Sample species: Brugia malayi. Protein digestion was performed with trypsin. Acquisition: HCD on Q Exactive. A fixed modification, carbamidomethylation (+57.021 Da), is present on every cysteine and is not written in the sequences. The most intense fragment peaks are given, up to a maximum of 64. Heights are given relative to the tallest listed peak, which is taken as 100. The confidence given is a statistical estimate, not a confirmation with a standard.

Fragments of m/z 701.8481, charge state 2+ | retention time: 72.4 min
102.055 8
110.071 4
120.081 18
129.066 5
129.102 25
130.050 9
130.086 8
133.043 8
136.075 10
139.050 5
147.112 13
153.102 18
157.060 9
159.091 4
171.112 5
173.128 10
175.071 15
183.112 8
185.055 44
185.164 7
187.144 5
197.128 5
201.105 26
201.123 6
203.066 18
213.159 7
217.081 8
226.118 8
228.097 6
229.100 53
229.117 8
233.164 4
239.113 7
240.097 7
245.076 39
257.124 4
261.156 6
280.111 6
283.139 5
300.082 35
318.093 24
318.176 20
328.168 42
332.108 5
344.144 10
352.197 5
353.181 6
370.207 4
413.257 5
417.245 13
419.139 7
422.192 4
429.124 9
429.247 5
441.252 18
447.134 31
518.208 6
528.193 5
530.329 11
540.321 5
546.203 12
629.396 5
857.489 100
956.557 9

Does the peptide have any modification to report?
No, nothing to report.

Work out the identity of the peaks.
Imm-E 102.055
y1-H2O 129.102
y1-NH3 130.086
y1 147.112
a2 175.071
b2-H2O 185.055
int(VL-CO) 185.164
int(VP) 197.128
int(PM-CO) 201.105
int(EV-CO) 201.123
b2 203.066
int(VL) 213.159
int(DE-CO) 217.081
int(PM) 229.100
int(EV) 229.117
int(DE) 245.076
y2 261.156
b3-H2O 300.082
b3 318.093
y3 318.176
int(VPM) 328.168
int(SDE) 332.108
int(DEV) 344.144
y4 417.245
a4 419.139
b4-H2O 429.124
y8++ 429.247
int(PMVL) 441.252
b4 447.134
a5 518.208
b5-H2O 528.193
y5 530.329
int(PMVLV) 540.321
b5 546.203
y6 629.396
y8 857.489
y9 956.557

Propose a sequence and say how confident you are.
DSDEVPMVLVGNK
Match confidence: 90%
Also possible: DSEDVPMVLVGNK, 10%

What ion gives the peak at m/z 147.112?
That's y1 at m/z 147.112, in other words the last residue (K), charge 1+.

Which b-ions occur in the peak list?
b2, b3, b4 and b5.

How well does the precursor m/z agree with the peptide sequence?
Calculation gives m/z 701.8478, hence an error of +0.5 ppm.

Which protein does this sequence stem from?
small monomeric GTPase (bma-let-60, A0A0K0J2J0), residues 105 to 117.